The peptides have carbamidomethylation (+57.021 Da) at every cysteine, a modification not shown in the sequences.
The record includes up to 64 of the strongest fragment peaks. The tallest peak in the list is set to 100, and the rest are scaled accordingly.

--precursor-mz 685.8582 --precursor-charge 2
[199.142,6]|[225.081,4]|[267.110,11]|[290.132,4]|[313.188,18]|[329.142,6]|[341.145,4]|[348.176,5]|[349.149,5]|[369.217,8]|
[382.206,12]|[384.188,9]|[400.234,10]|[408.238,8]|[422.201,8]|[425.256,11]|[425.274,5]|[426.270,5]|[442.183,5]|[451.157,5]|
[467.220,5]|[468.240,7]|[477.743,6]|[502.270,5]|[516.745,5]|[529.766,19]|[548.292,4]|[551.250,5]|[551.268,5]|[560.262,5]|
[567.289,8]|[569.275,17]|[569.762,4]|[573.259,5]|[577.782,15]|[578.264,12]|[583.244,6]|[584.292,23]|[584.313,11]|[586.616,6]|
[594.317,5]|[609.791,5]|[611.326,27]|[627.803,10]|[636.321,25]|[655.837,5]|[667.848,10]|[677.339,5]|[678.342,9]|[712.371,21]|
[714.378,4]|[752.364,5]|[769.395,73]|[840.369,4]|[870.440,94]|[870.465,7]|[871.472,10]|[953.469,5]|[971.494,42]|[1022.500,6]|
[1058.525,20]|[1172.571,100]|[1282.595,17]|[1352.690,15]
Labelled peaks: {"y3": 425.256, "y5": 611.326, "y6": 712.371, "y7": 769.395, "y8": 870.440, "y9": 971.494, "y10": 1058.525, "y10 2+": 529.766, "y11": 1172.571, "y12 2+": 636.321, "b2": 199.142, "b3": 313.188, "y3-NH3": 408.238, "y6-NH3 2+": 348.176, "y7-NH3": 752.364, "y9-H2O": 953.469, "y9-NH3 2+": 477.743, "y11-H2O 2+": 577.782, "y11-NH3 2+": 578.264, "y12-NH3 2+": 627.803, "b4-H2O": 382.206, "b6-H2O": 584.313, "p-NH3 2+": 677.339, "int EH": 267.110}
Best match: VVNSTTGTGEHLR [0.99]
Theoretical neutral mass: 1369.6950 Da
Precursor mass error: +5.0 ppm
Explained intensity: 66%
Bonds covered: 9 of 12
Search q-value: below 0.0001
Protein's organism: Mus musculus

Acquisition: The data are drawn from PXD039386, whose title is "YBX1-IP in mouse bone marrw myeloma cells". Sample origin: Mus musculus. Experimental condition: material: bone marrow myeloma cells; treatment: immunoprecipitation with anti-YBX1 antibody; extract: YBX1 immunoprecipitate, in-gel trypsin digest. Proteins were digested with trypsin. Spectra were acquired by CID fragmentation; the instrument was Q Exactive HF.